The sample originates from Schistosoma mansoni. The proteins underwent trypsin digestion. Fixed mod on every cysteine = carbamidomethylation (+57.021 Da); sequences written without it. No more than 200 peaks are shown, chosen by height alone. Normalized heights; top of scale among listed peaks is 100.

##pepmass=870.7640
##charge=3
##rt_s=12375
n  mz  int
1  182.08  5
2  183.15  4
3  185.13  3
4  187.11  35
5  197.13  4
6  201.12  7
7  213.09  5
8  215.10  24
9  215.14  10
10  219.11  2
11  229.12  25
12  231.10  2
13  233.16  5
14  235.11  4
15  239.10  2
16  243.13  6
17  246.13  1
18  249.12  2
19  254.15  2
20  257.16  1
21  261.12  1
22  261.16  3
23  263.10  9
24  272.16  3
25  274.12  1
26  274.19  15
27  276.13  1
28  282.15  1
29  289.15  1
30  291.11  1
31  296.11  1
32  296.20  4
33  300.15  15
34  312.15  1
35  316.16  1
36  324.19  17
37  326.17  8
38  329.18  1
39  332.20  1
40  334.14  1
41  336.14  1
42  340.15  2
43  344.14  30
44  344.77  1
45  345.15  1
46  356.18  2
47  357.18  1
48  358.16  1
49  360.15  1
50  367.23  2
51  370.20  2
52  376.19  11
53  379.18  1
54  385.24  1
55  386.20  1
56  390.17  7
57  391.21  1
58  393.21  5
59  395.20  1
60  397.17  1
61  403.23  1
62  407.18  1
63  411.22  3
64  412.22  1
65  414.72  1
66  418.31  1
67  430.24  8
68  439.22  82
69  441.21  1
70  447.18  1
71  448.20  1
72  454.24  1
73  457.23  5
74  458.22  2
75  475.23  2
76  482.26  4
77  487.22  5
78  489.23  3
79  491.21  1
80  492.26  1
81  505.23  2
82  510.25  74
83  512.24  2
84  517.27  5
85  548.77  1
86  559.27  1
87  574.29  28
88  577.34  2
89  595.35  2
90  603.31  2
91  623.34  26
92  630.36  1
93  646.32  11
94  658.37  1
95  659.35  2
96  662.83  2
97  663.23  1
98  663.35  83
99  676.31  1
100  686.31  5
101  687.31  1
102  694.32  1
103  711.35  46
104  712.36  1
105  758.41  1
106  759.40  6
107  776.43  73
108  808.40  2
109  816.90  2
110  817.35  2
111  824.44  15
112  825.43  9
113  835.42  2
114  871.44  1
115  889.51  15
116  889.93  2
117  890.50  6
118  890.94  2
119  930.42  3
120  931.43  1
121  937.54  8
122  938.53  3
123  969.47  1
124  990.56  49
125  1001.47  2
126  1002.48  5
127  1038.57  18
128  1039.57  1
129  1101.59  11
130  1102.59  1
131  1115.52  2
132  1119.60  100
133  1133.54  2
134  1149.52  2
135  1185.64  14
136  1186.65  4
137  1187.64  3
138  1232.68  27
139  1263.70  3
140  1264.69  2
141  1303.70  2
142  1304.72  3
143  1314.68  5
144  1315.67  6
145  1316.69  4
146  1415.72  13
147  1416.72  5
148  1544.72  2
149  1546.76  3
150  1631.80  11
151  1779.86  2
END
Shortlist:
1. DVELFDIFSETEFTLIHGSPSAR (confidence 99%)
Modified residues: none; Calculated monoisotopic mass: 2609.2649 Da; Error: +2.0 ppm; Intensity explained: 31%; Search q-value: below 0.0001; Neutral mass: 2609.270 Da; Residues the ladder does not order: D1-V2, F5-I7, S9-E10, T14-L15, P20-R23
Fragment ions:
m/z 187.11: a2
m/z 215.10: b2
m/z 316.16: a3
m/z 344.14: b3
m/z 345.15: b3 M+1
m/z 356.18: y7++
m/z 376.19: int. LFD
m/z 395.20: int. IHGS
m/z 430.24: y4
m/z 439.22: b4-H2O
m/z 457.23: b4
m/z 505.23: int. ELFD
m/z 517.27: y5
m/z 574.29: y6
m/z 694.32: y7-NH3
m/z 711.35: y7
m/z 712.36: y7 M+1
m/z 824.44: y8
m/z 889.93: y16++
m/z 1038.57: y10
m/z 1039.57: y10 M+1
m/z 1185.64: y11
m/z 1186.65: y11 M+1
m/z 1314.68: y12
m/z 1415.72: y13
m/z 1416.72: y13 M+1
m/z 1631.80: y15